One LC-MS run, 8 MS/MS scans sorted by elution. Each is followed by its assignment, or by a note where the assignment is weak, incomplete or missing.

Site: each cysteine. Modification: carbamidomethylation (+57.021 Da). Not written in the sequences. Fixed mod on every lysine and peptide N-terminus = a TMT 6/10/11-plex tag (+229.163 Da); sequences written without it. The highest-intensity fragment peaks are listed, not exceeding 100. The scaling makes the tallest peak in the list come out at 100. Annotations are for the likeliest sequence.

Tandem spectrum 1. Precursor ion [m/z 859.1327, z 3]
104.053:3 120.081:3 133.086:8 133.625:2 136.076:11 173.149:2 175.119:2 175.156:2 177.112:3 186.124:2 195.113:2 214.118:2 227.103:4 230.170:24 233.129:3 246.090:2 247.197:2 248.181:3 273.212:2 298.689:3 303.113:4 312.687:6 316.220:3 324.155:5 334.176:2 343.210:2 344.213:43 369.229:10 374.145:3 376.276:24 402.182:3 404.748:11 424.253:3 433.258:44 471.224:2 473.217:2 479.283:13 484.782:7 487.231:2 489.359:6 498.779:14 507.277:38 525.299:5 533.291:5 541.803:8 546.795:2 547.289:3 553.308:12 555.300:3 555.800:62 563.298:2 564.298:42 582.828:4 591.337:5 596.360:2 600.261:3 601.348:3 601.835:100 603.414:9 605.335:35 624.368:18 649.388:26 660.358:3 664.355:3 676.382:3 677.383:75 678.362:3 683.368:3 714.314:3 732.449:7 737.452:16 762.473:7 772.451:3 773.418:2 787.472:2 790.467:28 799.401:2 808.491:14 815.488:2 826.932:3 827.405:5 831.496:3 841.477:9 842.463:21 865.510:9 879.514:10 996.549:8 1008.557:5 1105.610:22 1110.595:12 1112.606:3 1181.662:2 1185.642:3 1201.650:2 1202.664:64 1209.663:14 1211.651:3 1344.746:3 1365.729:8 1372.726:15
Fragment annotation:
m/z 376.276: y1
m/z 489.359: y2
m/z 732.449: y4
m/z 879.514: y5
m/z 1008.557: y6
m/z 1105.610: y7
m/z 553.308: y7²⁺
m/z 1202.664: y8
m/z 601.835: y8²⁺
m/z 1365.729: y9
m/z 683.368: y9²⁺
m/z 424.253: b2
m/z 525.299: b3
m/z 624.368: b4
m/z 312.687: b4²⁺
m/z 737.452: b5
m/z 369.229: b5²⁺
m/z 808.491: b6
m/z 404.748: b6²⁺
m/z 865.510: b7
m/z 433.258: b7²⁺
m/z 996.549: b8
m/z 498.779: b8²⁺
m/z 1110.595: b9
m/z 555.800: b9²⁺
m/z 1209.663: b10
m/z 605.335: b10²⁺
m/z 1372.726: b11
m/z 1185.642: y8-NH3
m/z 546.795: b9-H2O²⁺
m/z 547.289: b9-NH3²⁺
m/z 1181.662: a10
m/z 186.124: internal-NV-CO
m/z 195.113: internal-PP
m/z 214.118: internal-NV
m/z 227.103: internal-PE
m/z 246.090: internal-MN
m/z 303.113: internal-GMN
m/z 324.155: internal-PPE
m/z 402.182: internal-GMNV
m/z 471.224: internal-PPEF
m/z 714.314: internal-PPEFEN
m/z 104.053: imm(M)
m/z 120.081: imm(F)
m/z 136.076: imm(Y)
m/z 230.170: whole tag
Ranked matches:
- GHTVLAGMNVYPPEFENIK as its M+1 isotope (confidence 99%)
Chemical formula: C112[13C]8H186N26[15N]2O32S
Backbone bonds with an ion: 16 of 18
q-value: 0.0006
Order not fixed by the main ion series: G1-H2, E16-N17

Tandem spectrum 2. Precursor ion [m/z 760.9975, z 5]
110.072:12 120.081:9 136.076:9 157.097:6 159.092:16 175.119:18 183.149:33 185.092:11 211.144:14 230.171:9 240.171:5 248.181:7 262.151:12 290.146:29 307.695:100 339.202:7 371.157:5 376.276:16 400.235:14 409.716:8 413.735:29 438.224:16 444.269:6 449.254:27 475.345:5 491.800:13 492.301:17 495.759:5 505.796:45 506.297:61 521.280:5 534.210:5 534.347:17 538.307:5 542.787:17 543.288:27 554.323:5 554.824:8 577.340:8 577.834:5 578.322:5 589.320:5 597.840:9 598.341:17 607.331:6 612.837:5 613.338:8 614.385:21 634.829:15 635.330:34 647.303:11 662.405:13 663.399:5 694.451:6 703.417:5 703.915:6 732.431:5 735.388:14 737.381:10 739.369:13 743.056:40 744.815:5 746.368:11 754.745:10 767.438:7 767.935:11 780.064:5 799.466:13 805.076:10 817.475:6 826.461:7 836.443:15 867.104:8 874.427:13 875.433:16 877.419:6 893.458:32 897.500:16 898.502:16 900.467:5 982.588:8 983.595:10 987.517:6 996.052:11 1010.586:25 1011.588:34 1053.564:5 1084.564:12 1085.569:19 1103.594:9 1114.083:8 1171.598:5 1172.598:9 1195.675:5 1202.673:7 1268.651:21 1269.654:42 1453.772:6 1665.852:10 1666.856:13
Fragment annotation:
m/z 376.276: y1
m/z 534.347: y3
m/z 662.405: y4
m/z 799.466: y5
m/z 400.235: y5²⁺
m/z 767.935: y11²⁺
m/z 1114.083: y18²⁺
m/z 743.056: y18³⁺
m/z 805.076: y20³⁺
m/z 867.104: y21³⁺
m/z 444.269: b2
m/z 607.331: b3
m/z 735.388: b4
m/z 836.443: b5
m/z 893.458: b6
m/z 1103.594: b8
m/z 1202.673: b9
m/z 589.320: b3-H2O
m/z 371.157: internal-PGTN(+0.98)
m/z 110.072: imm(H)
m/z 120.081: imm(F)
m/z 136.076: imm(Y)
m/z 159.092: imm(W)
m/z 230.171: whole tag
Ranked matches:
- VDYQTGPIVWGEPGTN(+0.98)GQHAFYQLIHQGTK (confidence 80%)
- VDYQTGPIVWGEPGTNGQ(+0.98)HAFYQLIHQGTK (confidence 5%)

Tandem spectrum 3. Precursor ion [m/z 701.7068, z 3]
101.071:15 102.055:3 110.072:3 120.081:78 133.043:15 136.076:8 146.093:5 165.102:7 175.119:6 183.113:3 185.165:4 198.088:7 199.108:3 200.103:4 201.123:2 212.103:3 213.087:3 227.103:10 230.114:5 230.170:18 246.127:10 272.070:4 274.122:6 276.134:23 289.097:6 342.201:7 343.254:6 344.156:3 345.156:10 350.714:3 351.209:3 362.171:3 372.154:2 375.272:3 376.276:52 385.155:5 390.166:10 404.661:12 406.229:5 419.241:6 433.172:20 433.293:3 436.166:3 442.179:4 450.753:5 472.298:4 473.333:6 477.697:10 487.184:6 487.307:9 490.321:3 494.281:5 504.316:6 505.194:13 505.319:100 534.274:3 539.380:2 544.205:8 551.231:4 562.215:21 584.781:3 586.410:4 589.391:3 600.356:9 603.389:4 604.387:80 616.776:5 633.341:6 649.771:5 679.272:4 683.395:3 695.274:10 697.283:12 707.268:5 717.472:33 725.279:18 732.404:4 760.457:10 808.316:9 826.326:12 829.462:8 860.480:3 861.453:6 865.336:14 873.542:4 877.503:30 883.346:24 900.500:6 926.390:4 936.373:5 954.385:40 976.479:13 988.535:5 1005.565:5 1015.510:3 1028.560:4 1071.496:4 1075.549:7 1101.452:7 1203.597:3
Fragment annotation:
m/z 175.119: y1
m/z 419.241: y3
m/z 534.274: y4
m/z 633.341: y5
m/z 732.404: y6
m/z 861.453: y7
m/z 976.479: y8
m/z 1075.549: y9
m/z 1203.597: y10
m/z 343.254: b1
m/z 472.298: b2
m/z 600.356: b3
m/z 829.462: b5
m/z 900.500: b6
m/z 1028.560: b7
m/z 683.395: b4-H2O
m/z 101.071: imm(Q)
m/z 102.055: imm(E)
m/z 230.170: whole tag
Ranked matches:
- LQ(+0.98)QTQAQVDEVVDIMR (confidence 85%)
Chemical formula: C86[13C]4H152N23[15N]O31S
Backbone bonds with an ion: 13 of 15
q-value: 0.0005
Order not fixed by the main ion series: T4-Q5, I14-M15

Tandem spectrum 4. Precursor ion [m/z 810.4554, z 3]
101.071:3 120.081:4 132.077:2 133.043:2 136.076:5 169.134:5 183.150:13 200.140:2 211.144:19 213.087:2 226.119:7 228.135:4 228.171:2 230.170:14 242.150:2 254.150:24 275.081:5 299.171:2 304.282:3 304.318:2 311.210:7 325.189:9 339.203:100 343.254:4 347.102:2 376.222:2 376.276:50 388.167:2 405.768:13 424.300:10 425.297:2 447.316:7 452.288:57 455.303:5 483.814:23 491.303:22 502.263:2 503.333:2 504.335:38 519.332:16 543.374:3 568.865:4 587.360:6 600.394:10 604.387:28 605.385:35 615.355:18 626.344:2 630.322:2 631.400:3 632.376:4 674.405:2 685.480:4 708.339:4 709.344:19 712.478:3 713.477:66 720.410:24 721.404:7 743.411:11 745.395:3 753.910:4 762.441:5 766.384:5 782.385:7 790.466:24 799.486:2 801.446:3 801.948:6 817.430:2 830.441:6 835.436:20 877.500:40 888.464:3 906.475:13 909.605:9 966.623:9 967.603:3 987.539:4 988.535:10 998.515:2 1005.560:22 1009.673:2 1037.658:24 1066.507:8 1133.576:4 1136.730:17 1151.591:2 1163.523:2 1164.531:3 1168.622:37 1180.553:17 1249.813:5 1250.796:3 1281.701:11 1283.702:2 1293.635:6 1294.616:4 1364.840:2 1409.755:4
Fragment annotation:
m/z 376.276: y1
m/z 447.316: y2
m/z 504.335: y3
m/z 605.385: y4
m/z 720.410: y5
m/z 835.436: y6
m/z 906.475: y7
m/z 1066.507: y8
m/z 1180.553: y9
m/z 1293.635: y10
m/z 343.254: b1
m/z 543.374: b3
m/z 600.394: b4
m/z 713.477: b5
m/z 909.605: b7
m/z 966.623: b8
m/z 1037.658: b9
m/z 1136.730: b10
m/z 1249.813: b11
m/z 817.430: y6-H2O
m/z 888.464: y7-H2O
m/z 1163.523: y9-NH3
m/z 685.480: a5
m/z 228.135: internal-VGA
m/z 254.150: internal-PVG
m/z 325.189: internal-PVGA
m/z 347.102: internal-CAD
m/z 388.167: internal-INC
m/z 133.043: imm(C(cam))
m/z 230.170: whole tag
m/z 1164.531: y9-NH3 iso1
Ranked matches:
- ISLGLPVGAVINCADN(+0.98)TGAK (confidence 99%)
Chemical formula: C100[13C]8H183N25[15N]2O33S
Backbone bonds with an ion: 17 of 19
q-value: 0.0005
Order not fixed by the main ion series: S2-L3, P6-V7

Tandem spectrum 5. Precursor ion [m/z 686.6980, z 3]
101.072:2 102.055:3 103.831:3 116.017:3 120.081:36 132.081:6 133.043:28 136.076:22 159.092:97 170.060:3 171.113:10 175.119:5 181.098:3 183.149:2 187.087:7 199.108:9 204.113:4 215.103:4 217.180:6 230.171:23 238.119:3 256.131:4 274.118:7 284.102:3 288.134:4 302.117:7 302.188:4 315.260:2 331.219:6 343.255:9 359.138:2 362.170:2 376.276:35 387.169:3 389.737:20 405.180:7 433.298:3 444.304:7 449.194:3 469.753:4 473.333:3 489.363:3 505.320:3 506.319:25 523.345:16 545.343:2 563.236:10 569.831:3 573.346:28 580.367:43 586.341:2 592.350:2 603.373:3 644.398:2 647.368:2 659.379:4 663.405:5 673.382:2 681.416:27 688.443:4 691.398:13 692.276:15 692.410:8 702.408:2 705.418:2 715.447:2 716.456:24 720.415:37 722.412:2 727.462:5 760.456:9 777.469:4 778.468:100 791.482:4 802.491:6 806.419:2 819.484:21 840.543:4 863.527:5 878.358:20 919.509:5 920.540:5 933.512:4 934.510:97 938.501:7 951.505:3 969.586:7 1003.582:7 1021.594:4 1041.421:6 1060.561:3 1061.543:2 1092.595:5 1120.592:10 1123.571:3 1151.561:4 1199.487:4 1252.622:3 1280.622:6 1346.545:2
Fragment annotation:
m/z 376.276: y1
m/z 523.345: y2
m/z 580.367: y3
m/z 681.416: y4
m/z 778.468: y5
m/z 389.737: y5²⁺
m/z 938.501: y6
m/z 469.753: y6²⁺
m/z 331.219: b1
m/z 444.304: b2
m/z 573.346: b3
m/z 720.415: b4
m/z 819.484: b5
m/z 934.510: b6
m/z 1120.592: b7
m/z 1280.622: b8
m/z 506.319: y2-NH3
m/z 663.405: y4-H2O
m/z 760.456: y5-H2O
m/z 702.408: b4-H2O
m/z 1092.595: a7
m/z 1252.622: a8
m/z 171.113: internal-PT-CO
m/z 181.098: internal-PT-H2O
m/z 199.108: internal-PT
m/z 215.103: internal-VD
m/z 238.119: internal-PTG-H2O
m/z 256.131: internal-PTG
m/z 274.118: internal-DW-CO
m/z 302.117: internal-DW
m/z 359.138: internal-CPT
m/z 362.170: internal-FVD
m/z 120.081: imm(F)
m/z 133.043: imm(C(cam))
m/z 159.092: imm(W)
m/z 230.171: whole tag
Ranked matches:
- TIQ(+0.98)FVDWCPTGFK (confidence 99%)
Chemical formula: C91[13C]8H146N18[15N]2O25S
Backbone bonds with an ion: 12 of 12
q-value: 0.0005
Order not fixed by the main ion series: none

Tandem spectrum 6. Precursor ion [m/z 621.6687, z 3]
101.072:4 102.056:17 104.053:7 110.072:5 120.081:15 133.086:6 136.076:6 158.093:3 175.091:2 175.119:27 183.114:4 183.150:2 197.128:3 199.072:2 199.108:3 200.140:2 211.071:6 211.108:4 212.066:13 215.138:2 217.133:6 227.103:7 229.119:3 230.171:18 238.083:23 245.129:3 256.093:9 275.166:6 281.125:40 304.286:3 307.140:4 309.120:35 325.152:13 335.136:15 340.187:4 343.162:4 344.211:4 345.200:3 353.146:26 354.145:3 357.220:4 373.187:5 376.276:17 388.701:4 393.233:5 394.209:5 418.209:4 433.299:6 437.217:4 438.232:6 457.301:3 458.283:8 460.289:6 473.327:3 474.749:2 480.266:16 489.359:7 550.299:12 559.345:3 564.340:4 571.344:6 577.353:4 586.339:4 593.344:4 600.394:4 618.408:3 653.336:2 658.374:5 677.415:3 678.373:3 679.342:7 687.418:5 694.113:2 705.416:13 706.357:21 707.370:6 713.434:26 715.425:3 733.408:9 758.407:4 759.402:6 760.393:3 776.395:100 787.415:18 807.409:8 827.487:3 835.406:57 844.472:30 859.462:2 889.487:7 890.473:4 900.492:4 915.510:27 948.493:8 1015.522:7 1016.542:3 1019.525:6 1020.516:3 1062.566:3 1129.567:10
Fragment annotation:
m/z 175.119: y1
m/z 460.289: y4
m/z 713.434: y7
m/z 357.220: y7²⁺
m/z 844.472: y8
m/z 915.510: y9
m/z 393.233: b1
m/z 480.266: b2
m/z 706.357: b4
m/z 835.406: b5
m/z 948.493: b6
m/z 1019.525: b7
m/z 158.093: y1-NH3
m/z 807.409: a5
m/z 102.056: imm(E)
m/z 104.053: imm(M)
m/z 136.076: imm(Y)
m/z 230.171: whole tag
Ranked matches:
- YSPEEIAMAT(-18.01)VTALR (confidence 85%)
Chemical formula: C80[13C]4H136N19[15N]O25S
Backbone bonds with an ion: 9 of 14
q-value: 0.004
Order not fixed by the main ion series: P3-E4, A9-V11, T12-L14

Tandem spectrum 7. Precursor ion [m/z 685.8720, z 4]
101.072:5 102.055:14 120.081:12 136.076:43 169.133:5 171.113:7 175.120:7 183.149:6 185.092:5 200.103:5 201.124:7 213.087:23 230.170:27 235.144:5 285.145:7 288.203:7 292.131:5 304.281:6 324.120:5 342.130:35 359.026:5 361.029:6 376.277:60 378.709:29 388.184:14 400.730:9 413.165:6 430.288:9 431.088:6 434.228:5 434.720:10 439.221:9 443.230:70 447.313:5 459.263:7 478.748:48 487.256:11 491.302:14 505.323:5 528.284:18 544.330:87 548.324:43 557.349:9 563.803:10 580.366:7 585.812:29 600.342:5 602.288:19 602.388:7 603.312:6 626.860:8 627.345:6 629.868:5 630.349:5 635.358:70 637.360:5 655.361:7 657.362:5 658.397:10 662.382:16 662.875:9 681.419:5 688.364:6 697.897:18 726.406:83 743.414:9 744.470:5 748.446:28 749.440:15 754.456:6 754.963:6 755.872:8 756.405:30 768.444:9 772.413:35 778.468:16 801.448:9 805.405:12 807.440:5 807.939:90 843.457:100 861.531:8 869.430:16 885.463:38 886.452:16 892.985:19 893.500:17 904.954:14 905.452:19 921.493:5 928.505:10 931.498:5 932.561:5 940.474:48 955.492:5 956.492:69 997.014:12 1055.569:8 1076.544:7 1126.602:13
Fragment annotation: none made
Ranked matches: no confident match

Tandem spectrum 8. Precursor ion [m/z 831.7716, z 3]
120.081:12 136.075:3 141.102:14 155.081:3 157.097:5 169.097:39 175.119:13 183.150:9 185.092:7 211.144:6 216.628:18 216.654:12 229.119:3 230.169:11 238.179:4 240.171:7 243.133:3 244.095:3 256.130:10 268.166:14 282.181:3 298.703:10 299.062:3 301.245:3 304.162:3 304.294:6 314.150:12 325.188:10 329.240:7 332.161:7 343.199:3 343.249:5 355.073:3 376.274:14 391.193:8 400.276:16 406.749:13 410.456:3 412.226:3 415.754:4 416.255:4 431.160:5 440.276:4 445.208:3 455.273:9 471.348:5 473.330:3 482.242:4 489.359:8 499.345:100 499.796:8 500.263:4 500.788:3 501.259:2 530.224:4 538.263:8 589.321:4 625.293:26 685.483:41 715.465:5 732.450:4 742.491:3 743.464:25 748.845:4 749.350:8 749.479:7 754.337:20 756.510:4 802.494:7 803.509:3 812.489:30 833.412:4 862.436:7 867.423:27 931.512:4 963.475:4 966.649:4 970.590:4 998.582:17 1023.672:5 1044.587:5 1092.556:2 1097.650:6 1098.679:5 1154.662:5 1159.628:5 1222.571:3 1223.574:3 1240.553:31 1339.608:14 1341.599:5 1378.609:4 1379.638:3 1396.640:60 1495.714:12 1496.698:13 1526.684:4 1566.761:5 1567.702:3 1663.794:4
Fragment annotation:
m/z 175.119: y1
m/z 304.162: y2
m/z 391.193: y3
m/z 538.263: y4
m/z 625.293: y5
m/z 754.337: y6
m/z 867.423: y7
m/z 1240.553: y10
m/z 1339.608: y11
m/z 1396.640: y12
m/z 1495.714: y13
m/z 1566.761: y14
m/z 1663.794: y15
m/z 329.240: b1
m/z 400.276: b2
m/z 499.345: b3
m/z 743.464: b5
m/z 998.582: b8
m/z 1097.650: b9
m/z 1154.662: b10
m/z 1378.609: y12-H2O
m/z 812.489: b6-H2O
m/z 301.245: a1
m/z 471.348: a3
m/z 970.590: a8
m/z 141.102: internal-PA-CO
m/z 157.097: internal-VG
m/z 169.097: internal-PA
m/z 185.092: internal-SP
m/z 243.133: internal-EL
m/z 256.130: internal-SPA
m/z 268.166: internal-AVP
m/z 314.150: internal-PFS-H2O
m/z 325.188: internal-PAVG
m/z 332.161: internal-PFS
m/z 120.081: imm(F)
m/z 230.169: whole tag
Ranked matches:
- VAVPFSPAVGVD(-18.01)FELESFSER (confidence 50%)
- VAVPFSPAVGVDFE(-18.01)LESFSER (confidence 40%)

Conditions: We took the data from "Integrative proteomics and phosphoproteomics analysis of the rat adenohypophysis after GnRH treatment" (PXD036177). In terms of species, the sample is from Rattus norvegicus. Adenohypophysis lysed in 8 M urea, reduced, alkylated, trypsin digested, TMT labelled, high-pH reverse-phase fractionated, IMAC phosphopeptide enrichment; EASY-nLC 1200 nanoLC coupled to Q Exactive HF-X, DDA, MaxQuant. Conditions of this sample: material: adenohypophysis; multiplexed conditions: negative control and GnRH (gonadorelin) treated. Digestion of the proteins employed trypsin. Fragment ions were generated by HCD.